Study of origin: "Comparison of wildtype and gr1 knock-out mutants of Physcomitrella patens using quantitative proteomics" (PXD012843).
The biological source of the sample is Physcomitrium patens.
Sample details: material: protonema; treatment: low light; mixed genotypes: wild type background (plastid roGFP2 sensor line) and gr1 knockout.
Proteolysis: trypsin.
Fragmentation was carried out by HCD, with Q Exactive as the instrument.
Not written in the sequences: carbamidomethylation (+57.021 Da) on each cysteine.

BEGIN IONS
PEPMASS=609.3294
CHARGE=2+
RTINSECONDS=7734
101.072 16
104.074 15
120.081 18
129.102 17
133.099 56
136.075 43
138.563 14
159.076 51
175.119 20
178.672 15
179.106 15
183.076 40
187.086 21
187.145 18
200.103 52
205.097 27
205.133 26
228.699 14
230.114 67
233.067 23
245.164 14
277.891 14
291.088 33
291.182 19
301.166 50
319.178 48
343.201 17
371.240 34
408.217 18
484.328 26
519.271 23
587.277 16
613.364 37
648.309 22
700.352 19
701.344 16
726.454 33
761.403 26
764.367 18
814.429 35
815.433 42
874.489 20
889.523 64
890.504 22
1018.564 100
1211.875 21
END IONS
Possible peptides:
  AQEYIELPVR (0.99)
Mods: none
Elemental formula: C55H88N14O17
Error: -0.8 ppm
Matched intensity: 36%
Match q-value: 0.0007
Stretches of unproven order: A1-Q2, P8-V9
Peak identities:
mz,ion
101.07,imm Q
136.08,imm Y
175.12,y1
183.08,b2-NH3
200.10,b2
371.24,y3
484.33,y4
587.28,b5-H2O
613.36,y5
726.45,y6
889.52,y7
1018.56,y8